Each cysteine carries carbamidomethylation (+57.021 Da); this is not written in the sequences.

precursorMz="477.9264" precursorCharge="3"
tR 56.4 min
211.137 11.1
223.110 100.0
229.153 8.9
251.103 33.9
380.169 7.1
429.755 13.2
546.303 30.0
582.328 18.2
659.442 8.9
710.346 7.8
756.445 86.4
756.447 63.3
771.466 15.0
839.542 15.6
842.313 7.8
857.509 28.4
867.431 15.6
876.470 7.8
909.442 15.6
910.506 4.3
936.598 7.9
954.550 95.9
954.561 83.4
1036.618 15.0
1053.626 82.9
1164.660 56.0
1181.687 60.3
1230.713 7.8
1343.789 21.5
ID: SYQVPTPLKENR (prob. 0.90)
Modified residues: none; Mass error: +3.9 ppm; Intensity explained: 64%; Precursor neutral mass: 1430.757 Da; Order not shown by the fragments: S1-Y2, P7-L8, K9-R12
Annotated peaks: 223.110 a2; 251.103 b2; 546.303 y4; 582.328 y10-H2O²⁺; 756.445 y6; 857.509 y7; 954.550 y8; 1053.626 y9; 1164.660 y10-NH3; 1181.687 y10

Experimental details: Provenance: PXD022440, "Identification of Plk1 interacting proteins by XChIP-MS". Source species: Xenopus laevis. Experimental condition: material: chromatin immunoprecipitate from sperm nuclei replicated in egg extract; extract: formaldehyde cross-linked chromatin immunoprecipitation, in-gel tryptic digest. Protease: trypsin. Measured on TripleTOF 4600.